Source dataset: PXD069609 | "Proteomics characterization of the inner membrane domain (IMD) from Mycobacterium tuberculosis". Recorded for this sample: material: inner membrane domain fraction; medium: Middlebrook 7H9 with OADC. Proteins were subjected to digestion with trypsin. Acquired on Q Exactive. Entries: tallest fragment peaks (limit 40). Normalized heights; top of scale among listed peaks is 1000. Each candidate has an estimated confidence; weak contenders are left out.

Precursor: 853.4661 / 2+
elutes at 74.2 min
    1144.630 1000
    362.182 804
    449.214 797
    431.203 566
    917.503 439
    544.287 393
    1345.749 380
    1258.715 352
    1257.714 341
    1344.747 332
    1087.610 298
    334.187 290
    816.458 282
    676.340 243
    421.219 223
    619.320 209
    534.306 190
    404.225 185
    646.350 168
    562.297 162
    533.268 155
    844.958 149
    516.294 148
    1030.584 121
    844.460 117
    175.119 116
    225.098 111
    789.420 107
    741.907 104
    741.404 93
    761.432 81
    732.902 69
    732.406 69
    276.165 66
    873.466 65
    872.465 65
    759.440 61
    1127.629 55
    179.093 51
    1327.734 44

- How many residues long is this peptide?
  Residue count: 16.

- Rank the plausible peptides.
  1. [Gln->pyro-Glu]-QLHSLGGLTGLLEQTR, 0.99

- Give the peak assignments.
  y1: 175.119
internal HS: 225.098
y2: 276.165
a3: 334.187
b3: 362.182
y3: 404.225
a4: 421.219
b4-H2O: 431.203
b4: 449.214
y4: 533.268
a5: 534.306
b5-H2O: 544.287
b5: 562.297
b6: 619.320
y5: 646.350
b7: 676.340
y14-H2O 2+: 732.406
y14-H2O 2+ isotope: 732.902
y14 2+: 741.404
y14 2+ isotope: 741.907
y6: 759.440
a8: 761.432
b8: 789.420
y7: 816.458
parent-H2O 2+: 844.460
parent-NH3 2+: 844.958
b9-H2O: 872.465
b9-H2O isotope: 873.466
y8: 917.503
y9: 1030.584
y10: 1087.610
y11: 1144.630
y12: 1257.714
y12 isotope: 1258.715
y13: 1344.747
y13 isotope: 1345.749

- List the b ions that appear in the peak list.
  b3, b4, b5, b6, b7 and b8.

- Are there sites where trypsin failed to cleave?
  Count: 0.